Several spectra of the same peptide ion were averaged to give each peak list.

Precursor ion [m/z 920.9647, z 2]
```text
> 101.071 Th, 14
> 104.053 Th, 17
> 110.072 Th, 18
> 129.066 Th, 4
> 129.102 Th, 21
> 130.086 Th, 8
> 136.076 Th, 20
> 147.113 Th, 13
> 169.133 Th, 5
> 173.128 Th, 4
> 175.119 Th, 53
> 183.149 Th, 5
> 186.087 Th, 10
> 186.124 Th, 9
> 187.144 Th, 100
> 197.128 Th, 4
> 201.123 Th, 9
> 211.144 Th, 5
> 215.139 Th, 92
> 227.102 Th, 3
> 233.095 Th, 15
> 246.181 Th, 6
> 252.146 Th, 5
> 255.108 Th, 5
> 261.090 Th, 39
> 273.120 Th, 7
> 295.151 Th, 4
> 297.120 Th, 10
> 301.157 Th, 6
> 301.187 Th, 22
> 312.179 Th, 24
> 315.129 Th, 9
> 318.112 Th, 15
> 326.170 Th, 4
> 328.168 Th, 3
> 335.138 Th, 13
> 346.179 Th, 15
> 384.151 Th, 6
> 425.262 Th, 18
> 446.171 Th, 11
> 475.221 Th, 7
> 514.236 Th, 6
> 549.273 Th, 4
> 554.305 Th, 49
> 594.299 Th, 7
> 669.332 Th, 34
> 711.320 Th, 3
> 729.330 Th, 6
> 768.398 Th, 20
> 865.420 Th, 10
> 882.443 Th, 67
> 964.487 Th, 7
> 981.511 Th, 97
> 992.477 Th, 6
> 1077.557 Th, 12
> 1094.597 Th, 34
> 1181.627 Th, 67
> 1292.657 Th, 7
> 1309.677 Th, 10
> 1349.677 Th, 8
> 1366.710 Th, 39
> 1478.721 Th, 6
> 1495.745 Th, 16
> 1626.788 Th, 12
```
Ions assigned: 175.119 = y1 +R | 312.179 = y2 +H | 425.262 = y3 +I | 554.305 = y4 +E | 669.332 = y5 +D | 768.398 = y6 +V | 882.443 = y7 +N | 981.511 = y8 +V | 1094.597 = y9 +I | 1181.627 = y10 +S | 1309.677 = y11 +Q | 1366.710 = y12 +G | 1495.745 = y13 +E | 1626.788 = y14 +M | 215.139 = b2 +TI | 346.179 = b3 +M | 475.221 = b4 +E | 295.151 = y2-NH3 | 865.420 = y7-NH3 | 964.487 = y8-NH3 | 1292.657 = y11-NH3 | 1349.677 = y12-NH3 | 1478.721 = y13-NH3 | 197.128 = b2-H2O | 328.168 = b3-H2O | 514.236 = b5-H2O | 729.330 = b7-H2O | 187.144 = a2 | 173.128 = internal SI-CO | 186.087 = internal GQ | 201.123 = internal SI | 233.095 = internal ME-CO | 255.108 = internal GQS-H2O | 261.090 = internal ME | 273.120 = internal GQS | 297.120 = internal EGQ-H2O | 315.129 = internal EGQ | 318.112 = internal MEG | 446.171 = internal MEGQ | 101.071 = imm. Q | 104.053 = imm. M | 110.072 = imm. H
Possible sequences:
- TIMEGQSIVNVDEIHR (confidence 0.99)
PTMs: none
Molecular formula: C77H129N23O27S
Matched intensity: 84%
Backbone bonds with an ion: 14 of 15
Protein: HTH-type transcriptional regulator RpiR (rpiR, P0ACS7)

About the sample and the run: Source species: Escherichia coli. Peptide fragmentation: HCD.